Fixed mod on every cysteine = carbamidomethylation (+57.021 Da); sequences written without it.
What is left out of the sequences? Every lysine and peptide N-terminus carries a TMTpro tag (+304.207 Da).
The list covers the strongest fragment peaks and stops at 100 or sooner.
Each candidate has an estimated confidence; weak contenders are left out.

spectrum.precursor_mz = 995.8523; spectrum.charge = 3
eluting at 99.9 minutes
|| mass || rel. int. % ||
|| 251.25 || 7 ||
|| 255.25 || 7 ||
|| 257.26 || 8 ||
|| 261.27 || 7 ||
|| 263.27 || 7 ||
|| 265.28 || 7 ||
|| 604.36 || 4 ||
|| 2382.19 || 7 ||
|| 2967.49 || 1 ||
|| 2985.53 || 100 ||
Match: ALDPPNSNCYVCASKPEVTVR - toss-up
Labelled peaks: 604.36 (b3+) | 2382.19 (y18+) | 2985.53 (p+)

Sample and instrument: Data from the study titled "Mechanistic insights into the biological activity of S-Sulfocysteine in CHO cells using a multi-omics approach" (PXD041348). The specimen is from Cricetulus griseus. The sample: run type: fraction series; strain: CHO-K1 GS; material: cells; extract: tryptic peptides, high pH reversed-phase fraction; fraction: fraction 3. Proteolytic enzyme: trypsin. Instrument for these spectra: timsTOF Pro.